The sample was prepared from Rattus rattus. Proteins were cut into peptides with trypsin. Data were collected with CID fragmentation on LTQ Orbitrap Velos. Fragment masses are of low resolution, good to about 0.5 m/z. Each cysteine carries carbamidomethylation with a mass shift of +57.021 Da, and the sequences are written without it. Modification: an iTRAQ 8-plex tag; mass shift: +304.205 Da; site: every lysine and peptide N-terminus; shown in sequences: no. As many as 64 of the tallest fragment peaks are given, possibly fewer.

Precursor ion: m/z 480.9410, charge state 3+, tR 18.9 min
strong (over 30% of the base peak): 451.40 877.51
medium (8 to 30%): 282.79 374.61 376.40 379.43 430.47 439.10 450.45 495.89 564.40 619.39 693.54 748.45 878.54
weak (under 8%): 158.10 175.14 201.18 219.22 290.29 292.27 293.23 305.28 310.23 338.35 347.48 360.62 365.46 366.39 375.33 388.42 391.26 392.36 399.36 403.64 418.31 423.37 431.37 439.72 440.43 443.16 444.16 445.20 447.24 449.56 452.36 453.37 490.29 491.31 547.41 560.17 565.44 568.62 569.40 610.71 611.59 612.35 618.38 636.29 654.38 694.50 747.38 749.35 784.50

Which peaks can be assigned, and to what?
451.40 = y1, 564.40 = y2, 282.79 = y2 2+, 693.54 = y3, 376.40 = b1, 490.29 = b2, 619.39 = b3, 748.45 = b4, 374.61 = b4 2+, 877.51 = b5, 439.10 = b5 2+, 495.89 = b6 2+, 547.41 = y2-NH3, 430.47 = b5-H2O 2+, 452.36 = y1 iso1, 491.31 = b2 iso1, 565.44 = y2 iso1, 694.50 = y3 iso1, 749.35 = b4 iso1, 878.54 = b5 iso1

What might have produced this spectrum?
ANEEELK [98%]

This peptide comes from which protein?
26S proteasome non-ATPase regulatory subunit 6 (Psmd6, Q6PCT9, Rattus norvegicus), residues 76 to 82.

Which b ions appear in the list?
b1, b2, b3, b4, b5 and b6.